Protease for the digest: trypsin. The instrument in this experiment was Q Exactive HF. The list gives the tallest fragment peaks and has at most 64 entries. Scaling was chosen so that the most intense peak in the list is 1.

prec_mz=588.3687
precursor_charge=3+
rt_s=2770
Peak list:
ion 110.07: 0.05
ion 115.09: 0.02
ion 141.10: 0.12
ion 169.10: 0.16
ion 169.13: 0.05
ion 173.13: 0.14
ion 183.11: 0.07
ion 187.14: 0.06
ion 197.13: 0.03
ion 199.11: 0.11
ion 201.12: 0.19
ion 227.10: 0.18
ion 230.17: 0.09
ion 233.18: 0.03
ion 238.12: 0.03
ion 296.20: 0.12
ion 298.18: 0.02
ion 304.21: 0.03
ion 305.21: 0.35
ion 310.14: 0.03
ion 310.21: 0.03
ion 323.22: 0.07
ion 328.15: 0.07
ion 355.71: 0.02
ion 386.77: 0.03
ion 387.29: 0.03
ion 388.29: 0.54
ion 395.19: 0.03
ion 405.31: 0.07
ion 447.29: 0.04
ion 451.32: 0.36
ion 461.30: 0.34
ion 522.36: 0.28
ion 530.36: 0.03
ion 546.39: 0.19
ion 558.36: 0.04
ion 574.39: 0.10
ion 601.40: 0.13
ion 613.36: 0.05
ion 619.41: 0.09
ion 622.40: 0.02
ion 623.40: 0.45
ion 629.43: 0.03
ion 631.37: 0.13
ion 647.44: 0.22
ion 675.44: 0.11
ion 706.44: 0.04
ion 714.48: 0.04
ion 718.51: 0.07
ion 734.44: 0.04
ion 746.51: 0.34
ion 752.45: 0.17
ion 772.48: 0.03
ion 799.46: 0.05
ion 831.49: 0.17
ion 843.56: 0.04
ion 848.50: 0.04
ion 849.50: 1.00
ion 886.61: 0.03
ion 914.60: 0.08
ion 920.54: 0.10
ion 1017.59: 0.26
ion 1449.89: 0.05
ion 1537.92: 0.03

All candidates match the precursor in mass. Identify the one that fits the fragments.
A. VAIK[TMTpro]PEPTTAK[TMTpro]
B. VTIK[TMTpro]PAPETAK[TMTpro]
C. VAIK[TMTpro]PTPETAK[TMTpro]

Pick B, VTIK[TMTpro]PAPETAK[TMTpro]. A count of matched b and y ions gives 3 for A, 12 for B and 6 for C.

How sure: firm, 99%
Ions assigned: internal PA-CO 141.10, internal PA 169.10, a2+ 173.13, b2-H2O+ 183.11, internal PE-CO 199.11, b2+ 201.12, internal PE 227.10, b3-H2O+ 296.20, cleaved tag 305.21, internal PET-H2O 310.14, internal PET 328.15, internal PAPE 395.19, y1+ 451.32, y2+ 522.36, internal K[TMTpro]P 530.36, internal IK[TMTpro] 546.39, internal K[TMTpro]PA 601.40, y3+ 623.40, internal TIK[TMTpro]-H2O 629.43, internal TIK[TMTpro] 647.44, internal IK[TMTpro]PA 714.48, a4+ 718.51, y4-H2O+ 734.44, b4+ 746.51, y4+ 752.45, y5-H2O+ 831.49, b5+ 843.56, y5+ 849.50, a6+ 886.61, b6+ 914.60, y6+ 920.54, y7+ 1017.59, y8+ 1449.89